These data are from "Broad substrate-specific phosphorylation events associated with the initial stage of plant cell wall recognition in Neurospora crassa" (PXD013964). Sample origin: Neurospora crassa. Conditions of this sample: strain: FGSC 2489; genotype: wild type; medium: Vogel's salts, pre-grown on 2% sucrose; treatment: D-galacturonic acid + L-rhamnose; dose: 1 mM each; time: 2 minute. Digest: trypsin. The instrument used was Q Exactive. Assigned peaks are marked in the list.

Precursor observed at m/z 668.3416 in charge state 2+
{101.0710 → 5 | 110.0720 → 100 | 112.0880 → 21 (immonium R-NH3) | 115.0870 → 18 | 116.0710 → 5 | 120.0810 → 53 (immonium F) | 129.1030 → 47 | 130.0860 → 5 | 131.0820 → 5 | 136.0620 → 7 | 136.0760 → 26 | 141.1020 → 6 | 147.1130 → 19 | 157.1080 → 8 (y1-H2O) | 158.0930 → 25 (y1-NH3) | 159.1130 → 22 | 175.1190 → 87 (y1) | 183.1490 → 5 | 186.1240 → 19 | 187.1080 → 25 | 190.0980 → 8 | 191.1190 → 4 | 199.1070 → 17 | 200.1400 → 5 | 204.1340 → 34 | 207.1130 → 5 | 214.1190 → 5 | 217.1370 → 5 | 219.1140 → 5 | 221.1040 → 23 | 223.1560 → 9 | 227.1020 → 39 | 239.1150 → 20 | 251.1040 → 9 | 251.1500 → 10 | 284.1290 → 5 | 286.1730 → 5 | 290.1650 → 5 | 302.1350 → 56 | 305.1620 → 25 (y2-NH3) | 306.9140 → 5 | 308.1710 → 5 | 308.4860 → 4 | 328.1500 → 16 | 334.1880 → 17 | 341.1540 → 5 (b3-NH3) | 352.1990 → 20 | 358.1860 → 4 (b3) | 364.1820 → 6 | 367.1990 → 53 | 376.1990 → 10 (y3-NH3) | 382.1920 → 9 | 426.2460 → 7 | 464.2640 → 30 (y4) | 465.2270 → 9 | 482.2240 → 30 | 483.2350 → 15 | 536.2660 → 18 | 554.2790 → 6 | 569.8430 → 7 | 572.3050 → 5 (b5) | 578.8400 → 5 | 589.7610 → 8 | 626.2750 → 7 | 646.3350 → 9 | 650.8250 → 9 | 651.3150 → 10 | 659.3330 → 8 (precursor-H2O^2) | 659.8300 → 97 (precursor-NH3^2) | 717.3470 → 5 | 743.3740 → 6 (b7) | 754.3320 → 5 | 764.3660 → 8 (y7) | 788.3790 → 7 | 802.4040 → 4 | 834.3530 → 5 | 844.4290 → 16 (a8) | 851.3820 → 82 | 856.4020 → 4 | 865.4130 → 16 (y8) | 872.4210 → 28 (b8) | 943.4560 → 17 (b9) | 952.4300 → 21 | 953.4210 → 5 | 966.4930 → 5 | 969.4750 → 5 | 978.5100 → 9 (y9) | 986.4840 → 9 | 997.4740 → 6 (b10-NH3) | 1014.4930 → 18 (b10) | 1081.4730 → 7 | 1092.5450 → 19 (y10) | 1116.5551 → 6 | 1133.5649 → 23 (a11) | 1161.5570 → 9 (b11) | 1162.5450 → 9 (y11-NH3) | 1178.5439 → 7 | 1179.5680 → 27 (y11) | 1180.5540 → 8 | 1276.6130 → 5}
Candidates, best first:
#1 RSNLTGNEAAFR | almost certain
Modifications: none
Calculated mass: 1334.6691 Da
Precursor mass error: -0.3 ppm
Share of listed intensity explained: 36%
Backbone bonds with an ion: 10 of 11
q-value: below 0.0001
Source protein: Hyaluronan/mRNA-binding protein domain-containing protein (NCU00225, Q7RZY6)
Location: 57-68
Protein's organism: Neurospora crassa
Measured neutral mass: 1334.669 Da
Residues the ladder does not order: G6-N7